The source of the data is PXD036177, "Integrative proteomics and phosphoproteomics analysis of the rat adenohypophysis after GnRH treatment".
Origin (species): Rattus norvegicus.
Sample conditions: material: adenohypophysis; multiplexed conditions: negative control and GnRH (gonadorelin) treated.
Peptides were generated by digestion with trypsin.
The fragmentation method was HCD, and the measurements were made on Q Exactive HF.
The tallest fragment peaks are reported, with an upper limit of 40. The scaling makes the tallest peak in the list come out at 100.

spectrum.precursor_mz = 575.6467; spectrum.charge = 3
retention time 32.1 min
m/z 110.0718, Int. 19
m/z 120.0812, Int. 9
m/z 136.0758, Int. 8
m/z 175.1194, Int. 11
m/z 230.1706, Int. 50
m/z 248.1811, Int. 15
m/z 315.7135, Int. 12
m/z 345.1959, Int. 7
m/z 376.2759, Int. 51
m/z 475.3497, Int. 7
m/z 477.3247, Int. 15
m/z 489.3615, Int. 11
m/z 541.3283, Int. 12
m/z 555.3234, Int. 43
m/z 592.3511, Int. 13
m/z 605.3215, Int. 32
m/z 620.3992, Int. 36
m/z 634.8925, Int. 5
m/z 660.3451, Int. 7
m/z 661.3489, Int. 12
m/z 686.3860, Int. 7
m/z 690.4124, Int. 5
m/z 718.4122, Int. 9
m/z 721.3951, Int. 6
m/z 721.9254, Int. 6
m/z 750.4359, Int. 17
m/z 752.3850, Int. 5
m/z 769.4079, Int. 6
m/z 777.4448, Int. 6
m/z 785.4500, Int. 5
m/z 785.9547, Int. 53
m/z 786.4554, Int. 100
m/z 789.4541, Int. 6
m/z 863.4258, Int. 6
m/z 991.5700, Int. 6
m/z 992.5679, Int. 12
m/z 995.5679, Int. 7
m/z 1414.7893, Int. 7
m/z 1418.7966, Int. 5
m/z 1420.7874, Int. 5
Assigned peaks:
y1 +K[TMT6plex]	376.2759
y2 +T	477.3247
y3 +D	592.3511
y4 +E	721.3951
b4	605.3215
b5 +I	718.4122
b6 +A	789.4541
a5	690.4124
imm F	120.0812
tag ion	230.1706
First choice: [TMT6plex]-GFGNIATNEDTK[TMT6plex], probability 99%
Modifications: a TMT 6/10/11-plex tag on the N-terminus and a TMT 6/10/11-plex tag on K12
Monoisotopic mass: 1723.9147 Da
Mass error: +2.1 ppm
Backbone bonds with an ion: 7 of 11
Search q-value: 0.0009
Protein match: Fibrinogen beta chain (Fgb, P14480)
Measured neutral mass: 1723.918 Da
Order not fixed by the main ion series: G1-N4, T7-N8